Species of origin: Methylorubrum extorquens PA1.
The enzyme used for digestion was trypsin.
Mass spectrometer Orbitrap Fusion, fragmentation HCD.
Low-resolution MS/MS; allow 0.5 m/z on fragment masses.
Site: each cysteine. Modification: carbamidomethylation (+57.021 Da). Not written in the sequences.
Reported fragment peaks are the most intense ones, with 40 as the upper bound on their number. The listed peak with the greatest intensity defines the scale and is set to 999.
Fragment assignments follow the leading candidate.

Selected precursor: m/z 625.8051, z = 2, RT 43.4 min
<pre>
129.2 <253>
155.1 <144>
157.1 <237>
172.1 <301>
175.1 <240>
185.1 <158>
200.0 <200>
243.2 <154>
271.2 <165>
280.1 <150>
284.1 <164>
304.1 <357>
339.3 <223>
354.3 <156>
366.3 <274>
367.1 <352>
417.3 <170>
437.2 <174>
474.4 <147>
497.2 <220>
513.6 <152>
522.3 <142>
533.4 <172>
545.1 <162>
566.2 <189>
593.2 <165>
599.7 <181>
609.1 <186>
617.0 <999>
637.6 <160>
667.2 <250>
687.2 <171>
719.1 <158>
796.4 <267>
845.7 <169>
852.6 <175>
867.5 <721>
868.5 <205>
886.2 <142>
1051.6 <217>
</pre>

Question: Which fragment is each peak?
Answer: 175.1 is y1 +R, 304.1 is y2 +E, 566.2 is y4 +FD, 667.2 is y5 +T, 796.4 is y6 +E, 867.5 is y7 +A, 1051.6 is y9 +AL, 200.0 is b2 +QA, 271.2 is b3 +A, 157.1 is y1-H2O, 366.3 is b4-H2O, 367.1 is b4-NH3, 437.2 is b5-H2O, 172.1 is a2, 243.2 is a3, 617.0 is prec-H2O++, 868.5 is y7 iso1

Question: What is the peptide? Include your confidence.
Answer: {"QAALAETFDER": "firm, 99%"}

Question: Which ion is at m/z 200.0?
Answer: That peak, m/z 200.0, is b2: the first 2 residues (QA), charge 1+.